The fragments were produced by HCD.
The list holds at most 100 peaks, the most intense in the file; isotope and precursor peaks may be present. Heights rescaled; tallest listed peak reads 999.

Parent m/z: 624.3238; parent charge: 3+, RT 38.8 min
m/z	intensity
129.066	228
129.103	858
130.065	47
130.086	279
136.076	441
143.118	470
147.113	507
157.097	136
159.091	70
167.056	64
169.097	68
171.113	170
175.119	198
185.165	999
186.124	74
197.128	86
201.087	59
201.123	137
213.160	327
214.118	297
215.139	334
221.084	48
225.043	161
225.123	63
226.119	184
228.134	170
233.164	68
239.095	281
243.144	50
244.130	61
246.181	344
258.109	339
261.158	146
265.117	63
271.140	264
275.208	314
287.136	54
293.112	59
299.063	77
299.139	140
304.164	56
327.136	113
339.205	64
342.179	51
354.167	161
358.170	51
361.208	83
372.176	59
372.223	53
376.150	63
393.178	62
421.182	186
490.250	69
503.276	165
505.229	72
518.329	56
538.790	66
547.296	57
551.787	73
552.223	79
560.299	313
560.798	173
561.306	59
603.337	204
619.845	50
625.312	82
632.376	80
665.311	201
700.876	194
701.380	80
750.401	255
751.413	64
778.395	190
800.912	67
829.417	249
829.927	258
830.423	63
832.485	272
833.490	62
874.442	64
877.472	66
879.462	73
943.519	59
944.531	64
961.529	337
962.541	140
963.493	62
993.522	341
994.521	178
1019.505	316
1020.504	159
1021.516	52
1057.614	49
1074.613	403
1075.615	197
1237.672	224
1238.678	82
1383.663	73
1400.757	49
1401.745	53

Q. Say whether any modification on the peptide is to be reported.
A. The answer is yes: carbamylation on the N-terminus.

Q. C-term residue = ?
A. Lysine, K.

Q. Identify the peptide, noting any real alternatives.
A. (+43.01)-AVGAEYYLESLNKDKK (prob. 0.99)

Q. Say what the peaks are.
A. 129.103 is y1-H2O, 130.086 is y1-NH3, 136.076 is immonium Y, 147.113 is y1, 186.124 is a2, 214.118 is b2, 228.134 is VGA internal, 243.144 is a3, 258.109 is GAE internal, 271.140 is b3, 275.208 is y2, 342.179 is b4, 358.170 is NKD internal, 372.223 is y3-H2O, 518.329 is y4, 632.376 is y5, 700.876 is y11++, 701.380 is y11++ M+1, 800.912 is y13++, 829.417 is y14++, 832.485 is y7, 833.490 is y7 M+1, 943.519 is y8-H2O, 961.529 is y8, 962.541 is y8 M+1, 1074.613 is y9, 1075.615 is y9 M+1, 1237.672 is y10, 1238.678 is y10 M+1, 1400.757 is y11